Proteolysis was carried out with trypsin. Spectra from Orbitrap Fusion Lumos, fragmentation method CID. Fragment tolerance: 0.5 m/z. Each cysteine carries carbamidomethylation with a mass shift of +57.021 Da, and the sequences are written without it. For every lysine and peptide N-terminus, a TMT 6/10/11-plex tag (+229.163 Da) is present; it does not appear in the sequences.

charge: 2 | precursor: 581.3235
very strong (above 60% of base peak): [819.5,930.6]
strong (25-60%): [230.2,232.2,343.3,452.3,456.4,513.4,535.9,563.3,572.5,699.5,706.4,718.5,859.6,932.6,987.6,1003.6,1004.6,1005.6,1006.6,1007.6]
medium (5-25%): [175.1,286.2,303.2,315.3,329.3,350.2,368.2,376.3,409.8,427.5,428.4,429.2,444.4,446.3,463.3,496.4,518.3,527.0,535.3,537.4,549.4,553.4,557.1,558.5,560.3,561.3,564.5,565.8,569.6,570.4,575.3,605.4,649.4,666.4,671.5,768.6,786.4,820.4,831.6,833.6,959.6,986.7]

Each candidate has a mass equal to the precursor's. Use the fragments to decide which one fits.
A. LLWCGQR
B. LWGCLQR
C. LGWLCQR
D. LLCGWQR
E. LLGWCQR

Answer: E, LLGWCQR.

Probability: 99%
Peak identities:
175.1  y1
286.2  y2-17
303.2  y2
315.3  a1
343.3  b1
428.4  a2
446.3  y3-17
456.4  b2
463.3  y3
496.4  b3-17
513.4  b3
572.5  precursor-18^2
649.4  y4
699.5  b4
706.4  y5
819.5  y6
820.4  y6 iso1
859.6  b5
959.6  a6
987.6  b6